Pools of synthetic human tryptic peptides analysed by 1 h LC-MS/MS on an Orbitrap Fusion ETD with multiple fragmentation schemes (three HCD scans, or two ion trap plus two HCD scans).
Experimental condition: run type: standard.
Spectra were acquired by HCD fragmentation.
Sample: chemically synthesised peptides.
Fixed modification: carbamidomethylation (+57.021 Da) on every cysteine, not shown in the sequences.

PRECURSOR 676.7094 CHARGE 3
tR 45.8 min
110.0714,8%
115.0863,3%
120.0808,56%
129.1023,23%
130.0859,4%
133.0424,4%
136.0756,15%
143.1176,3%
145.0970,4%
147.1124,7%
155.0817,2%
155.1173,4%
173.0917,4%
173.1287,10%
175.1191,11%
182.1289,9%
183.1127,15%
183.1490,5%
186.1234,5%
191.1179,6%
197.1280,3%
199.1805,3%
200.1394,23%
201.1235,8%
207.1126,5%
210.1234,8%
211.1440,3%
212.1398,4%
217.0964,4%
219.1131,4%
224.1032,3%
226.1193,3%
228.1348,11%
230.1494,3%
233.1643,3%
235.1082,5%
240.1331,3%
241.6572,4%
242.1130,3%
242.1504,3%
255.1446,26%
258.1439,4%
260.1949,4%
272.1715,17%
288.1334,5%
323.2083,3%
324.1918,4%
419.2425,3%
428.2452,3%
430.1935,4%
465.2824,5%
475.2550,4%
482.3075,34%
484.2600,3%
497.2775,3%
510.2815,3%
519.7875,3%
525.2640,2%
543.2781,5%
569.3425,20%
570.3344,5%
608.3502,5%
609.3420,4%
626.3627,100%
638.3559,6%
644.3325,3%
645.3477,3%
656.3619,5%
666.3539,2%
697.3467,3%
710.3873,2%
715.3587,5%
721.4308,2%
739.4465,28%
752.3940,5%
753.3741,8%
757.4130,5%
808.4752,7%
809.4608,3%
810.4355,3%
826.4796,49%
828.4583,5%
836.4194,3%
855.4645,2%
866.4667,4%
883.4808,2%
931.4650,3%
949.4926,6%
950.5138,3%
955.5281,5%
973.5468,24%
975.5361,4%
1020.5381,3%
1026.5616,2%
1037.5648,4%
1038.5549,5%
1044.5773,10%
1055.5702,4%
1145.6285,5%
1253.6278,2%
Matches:
  QVLGKEDLTAFSLGSPLPR (high)
Modified residues: none; Calculated monoisotopic mass: 2027.1051 Da; Error: +0.6 ppm; Share of listed intensity explained: 75%; Bonds covered: 11 of 18; Measured neutral mass: 2027.106 Da; Residues whose order the peaks leave open: Q1-V2, L3-L8, P16-L17
Explained peaks: 120.0808 (Imm-F), 145.0970 (int(TA-CO)), 155.0817 (int(TA-H2O)), 173.0917 (int(TA)), 173.1287 (int(SL-CO)), 175.1191 (y1), 183.1127 (int(SL-H2O)), 183.1490 (int(PL-CO)), 186.1234 (int(GK)), 191.1179 (int(AF-CO)), 200.1394 (a2), 201.1235 (int(SL)), 207.1126 (int(FS-CO)), 210.1234 (b2-H2O), 211.1440 (int(PL)), 217.0964 (int(FS-H2O)), 219.1131 (int(AF)), 224.1032 (int(GSP-H2O)), 228.1348 (b2), 230.1494 (int(KE-CO)), 235.1082 (int(FS)), 240.1331 (int(KE-H2O)), 241.6572 (y4^2), 242.1130 (int(GSP)), 255.1446 (y2-NH3), 258.1439 (int(KE)), 272.1715 (y2), 323.2083 (b3-H2O), 324.1918 (b3-NH3), 430.1935 (int(GKED)), 465.2824 (y4-NH3), 482.3075 (y4), 484.2600 (b9-NH3^2), 569.3425 (y5), 608.3502 (y6-H2O), 609.3420 (y6-NH3), 626.3627 (y6), 638.3559 (b6-NH3), 645.3477 (b12^2), 721.4308 (y7-H2O), 739.4465 (y7), 752.3940 (b7-H2O), 753.3741 (b7-NH3), 808.4752 (y8-H2O), 809.4608 (y8-NH3), 826.4796 (y8), 866.4667 (b8-NH3), 883.4808 (b8), 955.5281 (y9-H2O), 973.5468 (y9), 1026.5616 (y10-H2O), 1037.5648 (b10-H2O), 1038.5549 (b10-NH3), 1044.5773 (y10), 1055.5702 (b10), 1145.6285 (y11)